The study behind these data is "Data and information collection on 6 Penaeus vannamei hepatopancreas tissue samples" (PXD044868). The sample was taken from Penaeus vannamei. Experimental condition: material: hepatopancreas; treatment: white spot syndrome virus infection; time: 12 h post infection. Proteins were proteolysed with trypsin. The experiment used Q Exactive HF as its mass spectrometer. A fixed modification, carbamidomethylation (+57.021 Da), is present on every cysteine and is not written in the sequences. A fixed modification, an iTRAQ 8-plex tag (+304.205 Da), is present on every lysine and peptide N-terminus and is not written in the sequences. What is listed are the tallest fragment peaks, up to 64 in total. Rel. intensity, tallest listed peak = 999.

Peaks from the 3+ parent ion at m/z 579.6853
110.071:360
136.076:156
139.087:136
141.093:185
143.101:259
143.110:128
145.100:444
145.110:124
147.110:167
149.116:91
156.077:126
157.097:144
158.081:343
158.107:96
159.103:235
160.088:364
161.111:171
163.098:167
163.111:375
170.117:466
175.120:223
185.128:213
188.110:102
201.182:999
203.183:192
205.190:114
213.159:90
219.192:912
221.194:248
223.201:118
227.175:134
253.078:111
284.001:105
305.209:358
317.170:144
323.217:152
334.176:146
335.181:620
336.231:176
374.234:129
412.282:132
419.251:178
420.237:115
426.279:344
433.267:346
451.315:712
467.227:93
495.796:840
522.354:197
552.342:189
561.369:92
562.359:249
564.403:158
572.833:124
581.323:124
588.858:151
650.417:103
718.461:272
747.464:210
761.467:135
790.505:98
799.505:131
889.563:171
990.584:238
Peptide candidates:
1. RLLSTDPGAAK, probability 0.98
Modifications: only the fixed ones
Formula: C62[13C]14H133N21[15N]2O22
Theoretical neutral mass: 1736.0406 Da
Precursor error: -3.7 ppm
Bonds covered: 5 of 10
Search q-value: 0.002
Protein match: AP complex subunit beta (C7M84_024422, A0A3R7PTT3)
Organism: Penaeus vannamei
Neutral mass: 1736.034 Da
Specificity: one end was not made by the enzyme
Peak labels: [(451.32, "y1 +K"), (522.35, "y2 +A"), (650.42, "y4 +GA"), (747.46, "y5 +P"), (374.23, "y5²⁺"), (990.58, "b6"), (495.80, "b6²⁺"), (572.83, "b8²⁺ +PG")]